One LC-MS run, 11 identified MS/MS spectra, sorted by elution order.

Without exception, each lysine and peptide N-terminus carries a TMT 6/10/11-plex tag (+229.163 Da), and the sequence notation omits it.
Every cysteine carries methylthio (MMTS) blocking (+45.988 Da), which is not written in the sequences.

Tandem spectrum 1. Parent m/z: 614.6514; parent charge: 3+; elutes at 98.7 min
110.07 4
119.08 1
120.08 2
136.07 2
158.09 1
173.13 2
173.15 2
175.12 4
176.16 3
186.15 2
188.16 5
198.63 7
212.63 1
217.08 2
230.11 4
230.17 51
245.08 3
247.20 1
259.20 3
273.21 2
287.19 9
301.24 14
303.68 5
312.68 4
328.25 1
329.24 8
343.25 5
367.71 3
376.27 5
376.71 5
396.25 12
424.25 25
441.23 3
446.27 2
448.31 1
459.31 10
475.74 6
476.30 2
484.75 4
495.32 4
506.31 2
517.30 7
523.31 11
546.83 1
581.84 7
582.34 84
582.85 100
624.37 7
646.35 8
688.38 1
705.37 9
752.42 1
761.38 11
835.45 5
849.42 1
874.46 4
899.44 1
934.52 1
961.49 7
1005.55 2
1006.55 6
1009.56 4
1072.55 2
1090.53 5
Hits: {"GHVTQESLDEATGLR": 0.99}
Calculated monoisotopic mass: 1840.9482 Da
Error: -8.6 ppm
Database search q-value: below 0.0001
Fragment assignments: imm. H (110.07); y1-NH3 (158.09); y1 (175.12); b2²⁺ (212.63); int ATG (230.11); whole tag (230.17); a1 (259.20); b1 (287.19); b4-H2O²⁺ (303.68); b4²⁺ (312.68); b5-H2O²⁺ (367.71); b5²⁺ (376.71); a2 (396.25); b2 (424.25); b6²⁺ (441.23); y4 (446.27); b7-H2O²⁺ (475.74); b7²⁺ (484.75); a3 (495.32); y5 (517.30); b3 (523.31); b4 (624.37); y6 (646.35); b5 (752.42); y7 (761.38); y8 (874.46); y9 (961.49); y10 (1090.53)

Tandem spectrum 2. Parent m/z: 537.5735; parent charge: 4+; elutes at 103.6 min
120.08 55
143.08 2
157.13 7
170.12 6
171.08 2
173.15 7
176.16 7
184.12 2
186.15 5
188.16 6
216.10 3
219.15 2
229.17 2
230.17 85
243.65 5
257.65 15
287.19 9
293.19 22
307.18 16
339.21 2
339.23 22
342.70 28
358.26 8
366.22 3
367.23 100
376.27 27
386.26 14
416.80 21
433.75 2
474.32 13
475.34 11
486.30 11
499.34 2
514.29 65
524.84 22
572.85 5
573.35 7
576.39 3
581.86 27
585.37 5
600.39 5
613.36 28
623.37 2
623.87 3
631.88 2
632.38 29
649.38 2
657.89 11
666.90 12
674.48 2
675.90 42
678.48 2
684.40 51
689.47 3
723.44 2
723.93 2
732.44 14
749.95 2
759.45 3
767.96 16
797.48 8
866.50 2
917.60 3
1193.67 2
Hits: {"HFVALSTNTDKVK": 0.99}
Calculated monoisotopic mass: 2146.2719 Da
Error: -3.2 ppm
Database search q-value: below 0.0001
Fragment assignments: imm. F (120.08); b1²⁺ (184.12); int TN (216.10); whole tag (230.17); b2²⁺ (257.65); b3²⁺ (307.18); a1 (339.23); b4²⁺ (342.70); y1-H2O (358.26); b1 (367.23); y1 (376.27); y3²⁺ (416.80); b6-H2O²⁺ (433.75); y4²⁺ (474.32); y2 (475.34); a2 (486.30); b2 (514.29); y5²⁺ (524.84); y6-H2O²⁺ (572.85); y6-NH3²⁺ (573.35); y6²⁺ (581.86); a3 (585.37); b3 (613.36); y7-H2O²⁺ (623.37); y7-NH3²⁺ (623.87); y7²⁺ (632.38); y8-H2O²⁺ (666.90); y8²⁺ (675.90); b4 (684.40); y9-H2O²⁺ (723.44); y9-NH3²⁺ (723.93); y9²⁺ (732.44); y10-NH3²⁺ (759.45); y10²⁺ (767.96); b5 (797.48); b6-H2O (866.50)

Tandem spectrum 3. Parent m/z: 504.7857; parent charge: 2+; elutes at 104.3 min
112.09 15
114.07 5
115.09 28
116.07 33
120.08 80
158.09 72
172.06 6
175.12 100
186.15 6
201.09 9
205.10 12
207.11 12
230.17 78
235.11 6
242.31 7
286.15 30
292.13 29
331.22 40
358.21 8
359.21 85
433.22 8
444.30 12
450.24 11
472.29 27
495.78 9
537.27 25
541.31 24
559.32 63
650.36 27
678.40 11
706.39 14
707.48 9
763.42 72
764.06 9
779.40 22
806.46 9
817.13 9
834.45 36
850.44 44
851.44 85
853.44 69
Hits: {"ELSFGAR": 0.99}
Calculated monoisotopic mass: 1007.5603 Da
Error: -3.4 ppm
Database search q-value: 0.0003
Fragment assignments: imm. R-NH3 (112.09); imm. F (120.08); y1-NH3 (158.09); y1 (175.12); int FG (205.10); int SF-CO (207.11); whole tag (230.17); int SF (235.11); y3-NH3 (286.15); int SFG (292.13); a1 (331.22); b1 (359.21); y4-NH3 (433.22); a2 (444.30); y4 (450.24); b2 (472.29); parent-H2O²⁺ (495.78); y5 (537.27); b3-H2O (541.31); b3 (559.32); y6 (650.36); a4 (678.40); b4 (706.39); b5 (763.42); a6 (806.46); b6 (834.45)

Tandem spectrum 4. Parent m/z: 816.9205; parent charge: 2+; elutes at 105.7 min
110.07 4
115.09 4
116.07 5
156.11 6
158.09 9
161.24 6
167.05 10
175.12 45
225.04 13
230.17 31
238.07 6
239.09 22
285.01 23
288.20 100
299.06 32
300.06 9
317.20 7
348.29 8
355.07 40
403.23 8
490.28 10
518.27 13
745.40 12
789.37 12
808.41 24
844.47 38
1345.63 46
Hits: {"SSNLNVPSSDDIR": 0.99}
Calculated monoisotopic mass: 1631.8318 Da
Error: -3.3 ppm
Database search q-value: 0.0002
Fragment assignments: y1-NH3 (158.09); y1 (175.12); whole tag (230.17); y2 (288.20); b1 (317.20); y3 (403.23); a3 (490.28); b3 (518.27); b5 (745.40); y7 (789.37); parent-NH3²⁺ (808.41); b6 (844.47); b11 (1345.63)

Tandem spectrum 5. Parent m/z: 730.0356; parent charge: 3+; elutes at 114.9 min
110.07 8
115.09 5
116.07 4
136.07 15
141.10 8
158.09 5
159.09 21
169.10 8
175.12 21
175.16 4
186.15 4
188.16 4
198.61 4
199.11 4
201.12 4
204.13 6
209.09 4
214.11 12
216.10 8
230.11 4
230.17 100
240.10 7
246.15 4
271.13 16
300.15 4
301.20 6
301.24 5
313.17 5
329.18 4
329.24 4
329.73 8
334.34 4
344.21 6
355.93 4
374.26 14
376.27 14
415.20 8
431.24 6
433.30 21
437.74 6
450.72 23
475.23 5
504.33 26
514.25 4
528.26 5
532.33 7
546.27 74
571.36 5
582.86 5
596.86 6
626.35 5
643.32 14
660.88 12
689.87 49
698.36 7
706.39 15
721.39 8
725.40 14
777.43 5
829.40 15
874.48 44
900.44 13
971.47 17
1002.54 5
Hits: {"NSDPWAASQQPASDAGK": 0.99}
Calculated monoisotopic mass: 2187.0962 Da
Error: -5.1 ppm
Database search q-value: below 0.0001
Fragment assignments: imm. W (159.09); int AAS (230.11); whole tag (230.17); b1 (344.21); y1 (376.27); b2 (431.24); y2 (433.30); y7²⁺ (437.74); y3 (504.33); b3-H2O (528.26); b3 (546.27); b4 (643.32); y5 (706.39); y6 (777.43); b5 (829.40); y7 (874.48); b6 (900.44); b7 (971.47); y8 (1002.54)

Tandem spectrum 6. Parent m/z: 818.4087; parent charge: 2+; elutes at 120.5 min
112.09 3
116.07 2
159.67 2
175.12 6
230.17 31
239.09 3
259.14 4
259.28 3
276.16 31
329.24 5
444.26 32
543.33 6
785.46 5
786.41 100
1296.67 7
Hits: {"VDVLENQAM(ox)DTR": 0.99}
Calculated monoisotopic mass: 1634.8137 Da
Error: -6.6 ppm
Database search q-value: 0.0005
Fragment assignments: imm. R-NH3 (112.09); y1 (175.12); whole tag (230.17); y2-NH3 (259.14); y2 (276.16); b1 (329.24); b2 (444.26); b3 (543.33); b5 (785.46); parent-CH4SO²⁺ (786.41)

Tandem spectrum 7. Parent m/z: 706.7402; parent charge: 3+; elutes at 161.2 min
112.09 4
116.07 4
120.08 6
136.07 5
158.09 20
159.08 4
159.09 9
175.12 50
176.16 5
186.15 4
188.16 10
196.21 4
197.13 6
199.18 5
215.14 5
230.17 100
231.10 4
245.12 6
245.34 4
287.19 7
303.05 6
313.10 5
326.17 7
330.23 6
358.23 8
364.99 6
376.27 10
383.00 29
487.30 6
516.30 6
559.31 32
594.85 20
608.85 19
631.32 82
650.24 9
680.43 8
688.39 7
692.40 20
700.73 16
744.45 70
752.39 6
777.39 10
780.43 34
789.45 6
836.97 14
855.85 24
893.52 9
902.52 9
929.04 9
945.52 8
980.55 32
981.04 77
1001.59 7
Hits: {"GAGTDEKVLTEIIASR": 0.99}
Calculated monoisotopic mass: 2117.2098 Da
Error: -5.2 ppm
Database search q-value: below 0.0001
Fragment assignments: imm. R-NH3 (112.09); y1-NH3 (158.09); int GT (159.08); y1 (175.12); int LT-H2O (197.13); int LT (215.14); whole tag (230.17); int TE (231.10); y2-NH3 (245.12); b1 (287.19); a2 (330.23); b2 (358.23); int EK (487.30); b4 (516.30); b7²⁺ (559.31); b8²⁺ (608.85); b5 (631.32); y6 (688.39); parent-H2O³⁺ (700.73); y11²⁺ (744.45); b11²⁺ (780.43); y7 (789.45); b12²⁺ (836.97); b13²⁺ (893.52); y8 (902.52); b14²⁺ (929.04); y9 (1001.59)

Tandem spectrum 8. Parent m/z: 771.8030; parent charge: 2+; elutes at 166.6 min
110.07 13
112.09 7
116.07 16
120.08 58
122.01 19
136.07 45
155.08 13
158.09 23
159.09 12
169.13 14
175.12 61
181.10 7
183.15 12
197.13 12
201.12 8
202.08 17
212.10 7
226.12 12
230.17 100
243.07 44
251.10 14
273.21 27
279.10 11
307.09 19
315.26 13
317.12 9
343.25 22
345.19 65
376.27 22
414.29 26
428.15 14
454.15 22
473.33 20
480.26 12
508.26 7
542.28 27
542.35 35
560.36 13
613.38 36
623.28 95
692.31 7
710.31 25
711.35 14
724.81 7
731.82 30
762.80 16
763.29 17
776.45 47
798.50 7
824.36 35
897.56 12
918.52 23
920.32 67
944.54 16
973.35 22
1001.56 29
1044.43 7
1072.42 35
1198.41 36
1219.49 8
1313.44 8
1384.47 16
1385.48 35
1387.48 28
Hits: {"DYDSNCVFCR": 0.99}
Calculated monoisotopic mass: 1541.5974 Da
Error: -3.9 ppm
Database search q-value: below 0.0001
Fragment assignments: imm. R-NH3 (112.09); imm. F (120.08); imm. Y (136.07); y1-NH3 (158.09); y1 (175.12); int SN (202.08); whole tag (230.17); int YD-CO (251.10); int YD (279.10); y2-NH3 (307.09); b1 (345.19); y3-NH3 (454.15); a2 (480.26); b2 (508.26); b3 (623.28); b4-H2O (692.31); b4 (710.31); parent-H2O²⁺ (762.80); parent-NH3²⁺ (763.29); b5 (824.36); y7 (920.32); b6 (973.35); a7 (1044.43); b7 (1072.42); y9 (1198.41); b8 (1219.49)

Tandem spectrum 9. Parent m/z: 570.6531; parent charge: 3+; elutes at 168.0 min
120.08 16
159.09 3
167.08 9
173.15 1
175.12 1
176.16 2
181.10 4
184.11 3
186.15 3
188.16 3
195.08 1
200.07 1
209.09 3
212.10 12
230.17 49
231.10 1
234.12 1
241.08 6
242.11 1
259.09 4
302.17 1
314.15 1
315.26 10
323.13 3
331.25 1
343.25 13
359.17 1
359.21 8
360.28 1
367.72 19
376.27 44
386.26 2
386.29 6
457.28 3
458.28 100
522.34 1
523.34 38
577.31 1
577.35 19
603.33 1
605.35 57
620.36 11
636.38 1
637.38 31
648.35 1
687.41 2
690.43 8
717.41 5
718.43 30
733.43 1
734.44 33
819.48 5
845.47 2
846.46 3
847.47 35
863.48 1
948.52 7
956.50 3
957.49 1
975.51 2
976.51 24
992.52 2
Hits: {"LDFIEEPNFK": 0.99}
Calculated monoisotopic mass: 1708.9442 Da
Error: -3.9 ppm
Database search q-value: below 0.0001
Fragment assignments: imm. F (120.08); int PN-CO (184.11); int PN (212.10); whole tag (230.17); int EE-CO (231.10); int EE-H2O (241.08); int EE (259.09); a1 (315.26); b1 (343.25); int PNF (359.17); y4-NH3²⁺ (359.21); y4²⁺ (367.72); y1 (376.27); b2 (458.28); y2 (523.34); a3 (577.35); b3 (605.35); y3-NH3 (620.36); y3 (637.38); a4 (690.43); y4-NH3 (717.41); b4 (718.43); y4 (734.44); a5 (819.48); y5-H2O (845.47); b5 (847.47); y5 (863.48); a6 (948.52); b6 (976.51); y6 (992.52)

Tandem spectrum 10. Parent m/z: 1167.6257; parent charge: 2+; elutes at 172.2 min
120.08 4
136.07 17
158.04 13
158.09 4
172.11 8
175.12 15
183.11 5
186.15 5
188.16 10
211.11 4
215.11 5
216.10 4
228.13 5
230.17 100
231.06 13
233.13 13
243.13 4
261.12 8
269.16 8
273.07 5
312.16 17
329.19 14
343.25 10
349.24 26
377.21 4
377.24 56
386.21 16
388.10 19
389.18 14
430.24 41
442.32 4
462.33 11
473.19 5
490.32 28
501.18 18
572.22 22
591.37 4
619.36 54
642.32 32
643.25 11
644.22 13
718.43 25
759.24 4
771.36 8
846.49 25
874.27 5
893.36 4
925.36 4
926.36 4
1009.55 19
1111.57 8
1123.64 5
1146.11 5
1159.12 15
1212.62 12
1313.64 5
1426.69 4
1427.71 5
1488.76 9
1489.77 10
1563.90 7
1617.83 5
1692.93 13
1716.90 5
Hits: {"FLEVQYLTGGLIEPDTPGR": 0.99}
Calculated monoisotopic mass: 2333.2470 Da
Error: -4.3 ppm
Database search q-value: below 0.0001
Fragment assignments: imm. F (120.08); imm. Y (136.07); y1-NH3 (158.09); y1 (175.12); y2-NH3 (215.11); int TGG (216.10); int VQ (228.13); whole tag (230.17); int LE (243.13); y3-NH3 (312.16); y3 (329.19); a1 (349.24); b1 (377.24); y4 (430.24); a2 (462.33); b2 (490.32); a3 (591.37); b3 (619.36); y6 (642.32); b4 (718.43); y7 (771.36); b5 (846.49); b6 (1009.55); y11 (1111.57); parent-NH3²⁺ (1159.12); y12 (1212.62); y14 (1488.76); y14+i (1489.77); b12 (1563.90); b13 (1692.93)

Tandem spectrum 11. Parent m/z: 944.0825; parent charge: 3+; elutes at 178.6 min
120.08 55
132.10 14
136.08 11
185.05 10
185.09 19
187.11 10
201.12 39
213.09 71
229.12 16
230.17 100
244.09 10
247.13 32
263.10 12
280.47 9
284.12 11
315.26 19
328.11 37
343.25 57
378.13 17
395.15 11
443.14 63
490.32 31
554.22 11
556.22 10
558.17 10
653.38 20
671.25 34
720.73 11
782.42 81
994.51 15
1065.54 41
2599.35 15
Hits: {"IFYEPDAFDDVDQEDPDDDLDI": 0.90}
Calculated monoisotopic mass: 2829.2232 Da
Error: +0.9 ppm
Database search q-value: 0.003
Fragment assignments: imm. F (120.08); y1 (132.10); imm. Y (136.08); int PD-CO (185.09); int PD (213.09); y2-H2O (229.12); whole tag (230.17); int DQ (244.09); y2 (247.13); int FD (263.10); int PDA (284.12); a1 (315.26); int DPD (328.11); b1 (343.25); int FDD (378.13); int DPDD (443.14); b2 (490.32); int PDDDL (556.22); b3 (653.38); int PDDDLD (671.25); b4 (782.42); b6 (994.51); b7 (1065.54)

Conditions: Species listed for the study: Mus musculus and Rattus norvegicus. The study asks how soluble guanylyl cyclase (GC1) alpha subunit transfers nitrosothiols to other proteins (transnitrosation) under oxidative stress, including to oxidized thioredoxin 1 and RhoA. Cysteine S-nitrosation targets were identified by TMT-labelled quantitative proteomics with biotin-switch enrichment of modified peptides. Proteins were cut into peptides with trypsin. What were the spectra measured on? Q Exactive HF.